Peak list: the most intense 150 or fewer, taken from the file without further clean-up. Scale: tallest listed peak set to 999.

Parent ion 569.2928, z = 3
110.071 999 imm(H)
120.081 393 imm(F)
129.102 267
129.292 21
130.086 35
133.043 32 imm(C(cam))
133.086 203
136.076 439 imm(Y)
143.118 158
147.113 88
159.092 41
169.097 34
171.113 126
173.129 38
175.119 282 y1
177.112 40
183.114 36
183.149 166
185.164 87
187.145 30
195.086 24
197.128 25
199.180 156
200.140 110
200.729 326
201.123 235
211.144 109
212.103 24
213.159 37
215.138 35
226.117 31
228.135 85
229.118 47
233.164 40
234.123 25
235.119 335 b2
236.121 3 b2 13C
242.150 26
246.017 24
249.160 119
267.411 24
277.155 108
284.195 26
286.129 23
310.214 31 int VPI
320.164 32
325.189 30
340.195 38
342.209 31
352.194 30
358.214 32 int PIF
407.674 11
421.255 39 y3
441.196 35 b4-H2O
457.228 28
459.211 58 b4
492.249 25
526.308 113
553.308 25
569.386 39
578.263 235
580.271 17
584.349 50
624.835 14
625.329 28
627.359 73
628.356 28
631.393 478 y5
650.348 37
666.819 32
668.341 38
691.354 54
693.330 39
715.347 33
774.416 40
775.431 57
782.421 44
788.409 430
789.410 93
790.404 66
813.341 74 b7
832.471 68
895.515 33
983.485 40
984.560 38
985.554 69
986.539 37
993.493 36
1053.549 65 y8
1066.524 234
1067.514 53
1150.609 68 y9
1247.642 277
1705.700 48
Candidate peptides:
#1 HPSHPPC(cam)YVPIFVR: very high
Formula: C80H116N22O18S | Mass error: +0.4 ppm | Share of listed intensity explained: 37% | Bond coverage: 8 of 13 | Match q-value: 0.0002 | Protein's organism: Apis mellifera | Order not fixed by the main ion series: H1-P2, S3-H4, Y8-V9, P10-I11, F12-V13

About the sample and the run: The biological material was derived from Apis mellifera. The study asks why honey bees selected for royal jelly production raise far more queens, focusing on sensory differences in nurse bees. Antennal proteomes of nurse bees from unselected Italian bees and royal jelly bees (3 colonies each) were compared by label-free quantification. The proteins underwent trypsin digestion. Spectra from Q Exactive.